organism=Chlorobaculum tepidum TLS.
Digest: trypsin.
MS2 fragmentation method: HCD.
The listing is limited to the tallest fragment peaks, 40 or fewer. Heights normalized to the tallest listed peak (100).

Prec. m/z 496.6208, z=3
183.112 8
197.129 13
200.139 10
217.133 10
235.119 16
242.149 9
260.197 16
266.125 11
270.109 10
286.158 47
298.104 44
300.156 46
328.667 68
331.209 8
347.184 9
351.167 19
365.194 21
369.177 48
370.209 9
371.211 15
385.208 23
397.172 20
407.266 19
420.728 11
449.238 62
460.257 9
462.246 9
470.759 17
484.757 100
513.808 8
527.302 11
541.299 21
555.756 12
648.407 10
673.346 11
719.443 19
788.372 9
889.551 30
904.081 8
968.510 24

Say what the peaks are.
260.197: y2; 407.266: y3; 648.407: y6; 719.443: y7; 889.551: y9; 513.808: y10(2+); 266.125: b2; 365.194: b3; 462.246: b4; 300.156: b5(2+); 328.667: b6(2+); 385.208: b7(2+); 420.728: b8(2+); 449.238: b9(2+); 968.510: b10; 484.757: b10(2+); 541.299: b11(2+); 347.184: b3-H2O; 197.129: int(VP); 235.119: int(PH); 242.149: int(GLA)

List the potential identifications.
HQVPHGLAGAIFLK, secure, 99%

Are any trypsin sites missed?
None.

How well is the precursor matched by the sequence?
The deviation from the calculated m/z of 496.6209 is -0.2 ppm.

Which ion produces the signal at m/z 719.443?
What appears at m/z 719.443 is y7, namely the last 7 residues (AGAIFLK), charge 1+.

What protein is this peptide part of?
Alcohol dehydrogenase, iron-containing (CT1152, Q8KDA2), residues 269 to 282.